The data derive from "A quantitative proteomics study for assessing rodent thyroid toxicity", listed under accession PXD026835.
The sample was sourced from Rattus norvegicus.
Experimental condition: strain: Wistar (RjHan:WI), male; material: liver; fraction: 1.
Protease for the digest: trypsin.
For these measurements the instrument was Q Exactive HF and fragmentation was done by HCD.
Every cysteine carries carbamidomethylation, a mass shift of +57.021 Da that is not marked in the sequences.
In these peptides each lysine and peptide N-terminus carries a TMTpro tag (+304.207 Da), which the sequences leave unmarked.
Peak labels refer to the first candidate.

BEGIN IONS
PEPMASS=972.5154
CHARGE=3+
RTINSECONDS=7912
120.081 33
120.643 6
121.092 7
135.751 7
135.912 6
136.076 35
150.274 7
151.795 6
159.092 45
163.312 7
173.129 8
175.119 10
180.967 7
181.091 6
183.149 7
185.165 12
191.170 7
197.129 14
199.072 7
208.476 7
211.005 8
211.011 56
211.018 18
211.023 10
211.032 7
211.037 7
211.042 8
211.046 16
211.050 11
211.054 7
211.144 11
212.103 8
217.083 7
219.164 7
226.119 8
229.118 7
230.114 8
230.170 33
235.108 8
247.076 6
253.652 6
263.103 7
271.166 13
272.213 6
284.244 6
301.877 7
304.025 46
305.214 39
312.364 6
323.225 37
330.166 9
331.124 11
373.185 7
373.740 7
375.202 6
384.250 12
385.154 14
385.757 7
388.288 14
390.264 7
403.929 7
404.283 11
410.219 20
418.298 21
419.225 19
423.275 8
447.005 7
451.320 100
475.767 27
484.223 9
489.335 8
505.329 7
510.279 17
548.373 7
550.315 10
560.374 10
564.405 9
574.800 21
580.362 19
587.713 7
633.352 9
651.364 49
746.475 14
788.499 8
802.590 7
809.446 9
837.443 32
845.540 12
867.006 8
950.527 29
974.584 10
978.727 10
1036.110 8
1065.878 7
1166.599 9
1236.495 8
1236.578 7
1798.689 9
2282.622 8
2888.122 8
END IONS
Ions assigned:
159.092  W immonium
305.214  tag ion
330.166  LSE internal
451.320  y1
550.315  b3
580.362  y2
633.352  b4-H2O
651.364  b4
809.446  a5
837.443  b5
950.527  b6
1166.599  b8
First choice: SGTTWLSEIVDMVLNDGNVEK (confidence 90%)
Chemical formula: C115[13C]14H209N27[15N]4O42S
Calculated mass: 2914.5243 Da
Cleavages seen: 7 of 20
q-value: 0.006
Taxon: Rattus norvegicus